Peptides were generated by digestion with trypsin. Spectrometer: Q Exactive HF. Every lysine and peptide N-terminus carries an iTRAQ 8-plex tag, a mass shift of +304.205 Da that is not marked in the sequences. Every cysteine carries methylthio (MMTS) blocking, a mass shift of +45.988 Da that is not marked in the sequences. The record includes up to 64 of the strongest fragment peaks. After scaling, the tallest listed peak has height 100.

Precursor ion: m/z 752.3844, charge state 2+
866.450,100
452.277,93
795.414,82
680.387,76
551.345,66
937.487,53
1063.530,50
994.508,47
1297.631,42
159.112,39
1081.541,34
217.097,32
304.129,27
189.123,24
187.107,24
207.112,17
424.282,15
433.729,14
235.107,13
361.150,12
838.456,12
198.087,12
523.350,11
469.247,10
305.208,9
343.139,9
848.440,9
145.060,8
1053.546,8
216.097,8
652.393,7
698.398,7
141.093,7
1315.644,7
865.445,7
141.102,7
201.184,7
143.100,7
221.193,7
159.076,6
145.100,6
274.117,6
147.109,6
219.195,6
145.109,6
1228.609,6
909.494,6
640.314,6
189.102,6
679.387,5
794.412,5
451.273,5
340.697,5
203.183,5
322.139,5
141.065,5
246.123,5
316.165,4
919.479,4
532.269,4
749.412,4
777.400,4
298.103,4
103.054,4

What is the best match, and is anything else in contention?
{"FVEN[+0.9840]AAGSFSVA": "confident, 99%"}

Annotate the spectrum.
GS internal 145.06, SV-CO internal 159.11, SV internal 187.11, y2 189.12, AGS-H2O internal 198.09, SF-CO internal 207.11, AGS internal 216.10, SF-H2O internal 217.10, SF internal 235.11, SFS-H2O internal 304.13, SFS internal 322.14, a1 424.28, b1 452.28, a2 523.35, b2 551.35, a3 652.39, b3 680.39, b4-H2O 777.40, b4 795.41, a5 838.46, b5-H2O 848.44, b5 866.45, a6 909.49, b6-H2O 919.48, b6 937.49, b7 994.51, a8 1053.55, b8-H2O 1063.53, b8 1081.54, b9 1228.61, b10-H2O 1297.63, b10 1315.64

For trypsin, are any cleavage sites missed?
No missed sites.

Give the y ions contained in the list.
y2.

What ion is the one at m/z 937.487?
The annotation at m/z 937.487 is b6, which stands for the first 6 residues (FVENAA), charge 1+.

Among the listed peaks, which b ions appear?
b1, b2, b3, b4, b5, b6, b7, b8, b9 and b10.